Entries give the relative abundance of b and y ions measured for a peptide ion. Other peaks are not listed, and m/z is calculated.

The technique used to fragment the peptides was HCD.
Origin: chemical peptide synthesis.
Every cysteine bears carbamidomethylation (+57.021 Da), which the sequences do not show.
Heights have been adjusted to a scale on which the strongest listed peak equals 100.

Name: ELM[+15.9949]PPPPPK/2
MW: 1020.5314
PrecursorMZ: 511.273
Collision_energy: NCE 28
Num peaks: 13
147.113 2 y1
243.134 7 b2
244.166 6 y2
268.166 2 y5++
316.692 9 y6++
341.218 16 y3
390.169 8 b3
390.210 16 y7++
438.271 42 y4
535.324 25 y5
632.377 100 y6
681.328 1 b6
779.412 9 y7

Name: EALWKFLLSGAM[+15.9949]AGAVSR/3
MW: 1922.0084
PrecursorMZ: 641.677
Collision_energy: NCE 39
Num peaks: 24
175.119 28 y1
201.087 27 b2
262.151 12 y2
314.171 12 b3
354.179 7 y7++
361.219 12 y3
432.257 14 y4
489.278 89 y5
500.250 6 b4
560.315 100 y6
628.345 5 b5
707.350 21 y7
775.414 10 b6
778.388 4 y8
831.440 2 b16++
835.409 9 y9
888.498 9 b7
922.441 13 y10
1001.582 2 b8
1035.525 4 y11
1145.635 3 b10
1148.609 2 y12
1216.672 3 b11
1295.678 2 y13

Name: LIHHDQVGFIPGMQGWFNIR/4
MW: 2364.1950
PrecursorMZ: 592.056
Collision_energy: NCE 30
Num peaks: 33
175.119 11 y1
227.175 4 b2
275.161 1 y4++
288.203 6 y2
364.234 1 b3
368.200 4 y5++
372.693 5 b6++
402.246 23 y3
422.227 5 b7++
450.738 23 b8++
460.741 2 y7++
501.293 2 b4
524.272 69 b9++
525.270 9 b14+++
549.314 74 y4
580.814 43 b10++
603.298 10 y10++
616.320 4 b5
629.341 3 b11++
657.851 30 b12++
723.372 2 b13++
735.394 31 y5
744.379 8 b6
792.415 100 y6
815.912 4 b15++
843.447 8 b7
900.469 15 b8
920.474 26 y7
1047.537 41 b9
1108.536 3 y9
1160.621 40 b10
1205.588 3 y10
1314.695 3 b12